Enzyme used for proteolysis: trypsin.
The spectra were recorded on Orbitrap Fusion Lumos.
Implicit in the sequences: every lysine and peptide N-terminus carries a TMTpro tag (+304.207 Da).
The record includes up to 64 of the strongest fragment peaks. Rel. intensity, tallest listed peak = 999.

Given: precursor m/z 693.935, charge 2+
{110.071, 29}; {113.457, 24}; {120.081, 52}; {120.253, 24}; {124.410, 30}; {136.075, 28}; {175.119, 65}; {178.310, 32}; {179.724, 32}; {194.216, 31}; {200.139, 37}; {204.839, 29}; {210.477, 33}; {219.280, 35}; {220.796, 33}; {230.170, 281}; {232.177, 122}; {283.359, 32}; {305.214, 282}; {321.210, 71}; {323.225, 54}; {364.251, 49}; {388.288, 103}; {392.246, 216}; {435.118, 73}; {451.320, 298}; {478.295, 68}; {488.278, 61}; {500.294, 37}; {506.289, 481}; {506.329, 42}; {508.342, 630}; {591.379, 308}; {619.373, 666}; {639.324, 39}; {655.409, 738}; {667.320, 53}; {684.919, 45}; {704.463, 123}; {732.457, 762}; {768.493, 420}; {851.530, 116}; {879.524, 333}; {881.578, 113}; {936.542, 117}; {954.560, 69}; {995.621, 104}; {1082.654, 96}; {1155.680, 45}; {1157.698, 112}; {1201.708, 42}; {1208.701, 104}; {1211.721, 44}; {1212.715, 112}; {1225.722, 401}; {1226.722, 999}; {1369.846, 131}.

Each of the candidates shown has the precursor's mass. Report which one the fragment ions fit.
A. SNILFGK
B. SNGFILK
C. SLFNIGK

A - SNILFGK.

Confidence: near certain
Peak assignments: {"immonium F": 120.08, "whole tag": 305.21, "a1": 364.25, "b1": 392.25, "y1": 451.32, "a2": 478.30, "b2-H2O": 488.28, "b2": 506.29, "y2": 508.34, "a3": 591.38, "b3": 619.37, "y3": 655.41, "a4": 704.46, "b4": 732.46, "y4": 768.49, "a5": 851.53, "b5": 879.52, "y5": 881.58, "b6": 936.54, "y6": 995.62}